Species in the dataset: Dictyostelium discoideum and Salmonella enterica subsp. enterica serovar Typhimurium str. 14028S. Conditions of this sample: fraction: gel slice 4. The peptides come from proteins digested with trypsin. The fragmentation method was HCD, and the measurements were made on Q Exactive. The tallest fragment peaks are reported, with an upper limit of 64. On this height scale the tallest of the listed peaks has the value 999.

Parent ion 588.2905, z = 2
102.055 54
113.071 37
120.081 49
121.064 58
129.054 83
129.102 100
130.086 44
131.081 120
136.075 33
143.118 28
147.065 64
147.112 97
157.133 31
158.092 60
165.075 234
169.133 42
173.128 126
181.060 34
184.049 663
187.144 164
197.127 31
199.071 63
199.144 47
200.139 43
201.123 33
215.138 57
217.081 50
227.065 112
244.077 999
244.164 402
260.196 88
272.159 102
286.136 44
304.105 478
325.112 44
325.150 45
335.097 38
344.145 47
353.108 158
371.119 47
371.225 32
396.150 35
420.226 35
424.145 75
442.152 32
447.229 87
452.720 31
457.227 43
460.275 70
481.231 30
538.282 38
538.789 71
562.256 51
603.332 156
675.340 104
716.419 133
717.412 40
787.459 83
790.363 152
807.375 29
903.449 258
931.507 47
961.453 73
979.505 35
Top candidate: EDGSAIE[+14.0157]AEIK (probable)
Modified residues: methylation on E7
Molecular formula: C49H82N12O21
Bonds covered: 7 of 10
Source protein: Heat shock 70 kDa protein, mitochondrial (mhsp70, Q8I0H7)
Observed mass: 1174.566 Da
Stretches of unproven order: E1-D2, G3-S4, A8-E9
Interpreted peaks: [(102.055, "a1+"), (129.102, "y1-H2O+"), (130.086, "y1-NH3+"), (147.112, "y1+"), (217.081, "a2+"), (227.065, "b2-H2O+"), (260.196, "y2+"), (371.119, "b4-H2O+"), (371.225, "y3-H2O+"), (442.152, "b5-H2O+"), (460.275, "y4+"), (603.332, "y5+"), (716.419, "y6+"), (787.459, "y7+"), (931.507, "y9+")]